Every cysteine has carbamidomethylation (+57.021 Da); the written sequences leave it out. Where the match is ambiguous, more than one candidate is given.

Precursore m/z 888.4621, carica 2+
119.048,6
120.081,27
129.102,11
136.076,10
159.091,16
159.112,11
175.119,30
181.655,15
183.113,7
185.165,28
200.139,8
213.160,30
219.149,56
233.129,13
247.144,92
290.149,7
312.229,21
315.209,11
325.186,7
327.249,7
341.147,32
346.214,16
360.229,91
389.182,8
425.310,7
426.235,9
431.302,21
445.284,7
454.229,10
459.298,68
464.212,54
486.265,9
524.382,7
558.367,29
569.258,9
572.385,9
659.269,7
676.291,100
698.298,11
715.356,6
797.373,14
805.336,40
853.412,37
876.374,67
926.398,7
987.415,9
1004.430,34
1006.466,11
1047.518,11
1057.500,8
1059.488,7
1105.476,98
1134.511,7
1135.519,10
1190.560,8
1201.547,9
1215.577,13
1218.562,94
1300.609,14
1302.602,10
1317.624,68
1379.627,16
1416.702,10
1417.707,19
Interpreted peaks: 120.081: F immonium, 175.119: y1, 185.165: internal VL-CO, 213.160: internal VL, 219.149: a2, 247.144: b2, 290.149: y2, 312.229: internal VLV, 360.229: b3, 425.310: internal LVVL, 431.302: a4, 459.298: b4, 464.212: y4, 558.367: b5, 659.269: y6-NH3, 676.291: y6, 805.336: y7, 876.374: y8, 1004.430: y9, 1105.476: y10, 1201.547: y11-NH3, 1218.562: y11, 1300.609: y12-NH3, 1317.624: y12, 1416.702: y13
Possible sequences:
* FVLVVLTQAEPDSSDR (prob. 99%)
Monoisotopic mass: 1774.9101 Da
Precursor mass error: -0.3 ppm
Cleavages seen: 12 of 15
From protein: Conserved protein (Rv3747, O69714)
Location: 39-54
Protein's organism: Mycobacterium tuberculosis
Order not shown by the fragments: F1-V2, P11-D12

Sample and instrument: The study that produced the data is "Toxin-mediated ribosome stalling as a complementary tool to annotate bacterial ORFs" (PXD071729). Material from Mycobacterium tuberculosis H37Rv was analysed. The protease used was trypsin. Spectrometer: Orbitrap Eclipse.